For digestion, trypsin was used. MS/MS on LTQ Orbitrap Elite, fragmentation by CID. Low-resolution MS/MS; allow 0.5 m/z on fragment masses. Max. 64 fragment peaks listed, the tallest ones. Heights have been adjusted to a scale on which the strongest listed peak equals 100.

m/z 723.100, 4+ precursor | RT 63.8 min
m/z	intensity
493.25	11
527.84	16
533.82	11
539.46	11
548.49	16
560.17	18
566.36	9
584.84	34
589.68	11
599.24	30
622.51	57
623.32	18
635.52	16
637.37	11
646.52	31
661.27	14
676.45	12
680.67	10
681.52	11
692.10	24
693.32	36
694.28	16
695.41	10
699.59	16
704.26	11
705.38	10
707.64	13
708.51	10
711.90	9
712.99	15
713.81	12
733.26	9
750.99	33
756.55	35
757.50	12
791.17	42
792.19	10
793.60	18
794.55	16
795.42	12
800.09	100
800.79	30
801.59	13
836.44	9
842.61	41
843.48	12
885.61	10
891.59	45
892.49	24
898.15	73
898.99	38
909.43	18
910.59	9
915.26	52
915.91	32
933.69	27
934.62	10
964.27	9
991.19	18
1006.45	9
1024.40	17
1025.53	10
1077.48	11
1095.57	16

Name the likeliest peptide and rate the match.
1. HHC[+57.0215]EKTYLVTLESPVADDTAEQFAK (0.99)

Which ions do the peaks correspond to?
493.25 [y4] | 622.51 [y5] | 693.32 [y6] | 909.43 [y8] | 1024.40 [y9] | 1095.57 [y10] | 646.52 [y12²⁺] | 584.84 [b9²⁺] | 635.52 [b10²⁺] | 756.55 [b12²⁺] | 800.09 [b13²⁺] | 898.15 [b15²⁺] | 933.69 [b16²⁺] | 991.19 [b17²⁺] | 842.61 [b22³⁺] | 891.59 [b23³⁺] | 915.26 [b24³⁺] | 1006.45 [y9-H2O] | 1077.48 [y10-H2O] | 692.10 [b11²⁺ or b5] | 623.32 [y5 isotope] | 694.28 [y6 isotope] | 910.59 [y8 isotope] | 1025.53 [y9 isotope]

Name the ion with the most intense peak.
Identity of m/z 800.09: b13²⁺ - the first 13 residues (HHCEKTYLVTLES), charge 2+.

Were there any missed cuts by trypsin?
1; cleavage was missed after K5.